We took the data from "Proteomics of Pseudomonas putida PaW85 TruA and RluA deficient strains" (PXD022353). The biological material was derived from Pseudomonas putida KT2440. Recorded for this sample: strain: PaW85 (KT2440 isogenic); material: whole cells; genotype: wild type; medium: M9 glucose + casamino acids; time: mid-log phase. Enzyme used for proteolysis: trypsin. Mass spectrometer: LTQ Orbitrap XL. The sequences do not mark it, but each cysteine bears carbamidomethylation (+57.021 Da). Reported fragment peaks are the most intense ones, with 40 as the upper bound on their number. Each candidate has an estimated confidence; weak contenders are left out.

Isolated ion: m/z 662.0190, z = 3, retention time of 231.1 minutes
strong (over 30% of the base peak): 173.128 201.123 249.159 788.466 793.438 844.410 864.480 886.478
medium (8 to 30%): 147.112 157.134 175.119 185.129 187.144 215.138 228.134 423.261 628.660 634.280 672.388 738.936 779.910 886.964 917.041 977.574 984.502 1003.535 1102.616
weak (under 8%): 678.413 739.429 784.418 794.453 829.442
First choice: VQAYDGPIYIADAALYLK (0.99)
Share of listed intensity explained: 37%
Cleavages seen: 9 of 17
Protein: Polyamine ABC transporter, periplasmic polyamine-binding protein (ydcS, Q88MT2)
Protein positions: 182-199
Protein's organism: Pseudomonas putida
Residues the ladder does not order: V1-Q2, A3-G6, P7-I8, A13-L15, Y16-L17
Explained peaks:
y1	147.112
b2	228.134
y3	423.261
b6	634.280
y6	678.413
y7	793.438
b8	844.410
y8	864.480
y9	977.574